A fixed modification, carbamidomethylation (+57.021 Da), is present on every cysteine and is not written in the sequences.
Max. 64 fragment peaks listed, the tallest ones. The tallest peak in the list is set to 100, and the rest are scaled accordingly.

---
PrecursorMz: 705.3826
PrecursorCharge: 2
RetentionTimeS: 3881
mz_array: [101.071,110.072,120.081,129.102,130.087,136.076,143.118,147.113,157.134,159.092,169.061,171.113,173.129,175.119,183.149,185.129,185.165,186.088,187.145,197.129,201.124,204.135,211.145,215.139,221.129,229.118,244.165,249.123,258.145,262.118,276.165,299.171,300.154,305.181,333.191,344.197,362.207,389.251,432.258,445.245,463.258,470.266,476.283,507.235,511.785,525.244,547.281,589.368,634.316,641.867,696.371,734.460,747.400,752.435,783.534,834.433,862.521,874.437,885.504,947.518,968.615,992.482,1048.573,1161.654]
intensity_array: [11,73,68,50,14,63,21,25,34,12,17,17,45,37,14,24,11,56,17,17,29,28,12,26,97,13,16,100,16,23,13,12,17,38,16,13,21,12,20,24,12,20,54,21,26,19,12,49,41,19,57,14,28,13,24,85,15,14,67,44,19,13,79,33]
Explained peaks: y1+ +R 175.119; y3+ +AS 333.191; y4+ +V 432.258; y5+ +D 547.281; y6+ +S 634.316; y7+ +L 747.400; y8+ +S 834.433; y9+ +L 947.518; y10+ +T 1048.573; y11+ +L 1161.654; b2+ +TF 249.123; b3+ +L 362.207; b4+ +T 463.258; b3-H2O+ 344.197; b4-H2O+ 445.245; a2+ 221.129; internal VA-CO 143.118; internal VA 171.113; internal LS-CO 173.129; internal LT-CO 187.145; internal LT-H2O 197.129; internal LS 201.124; internal LT 215.139; internal VAS 258.145; imm F 120.081
Putative peptide: TFLTLSLSDVASR (0.99)
Modified residues: none | Chemical formula: C62H104N16O21 | From protein: COP9 signalosome complex subunit 3 (PSYICH_LOCUS15043, A0A9P0GLD7) | Protein positions: 320-332

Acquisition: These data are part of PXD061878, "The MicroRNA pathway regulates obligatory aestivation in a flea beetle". organism=Psylliodes chrysocephalus. The sample: material: whole body, adult females (pool of 4). The enzyme used for digestion was trypsin. The measurements used Q Exactive as the mass spectrometer and HCD for fragmentation.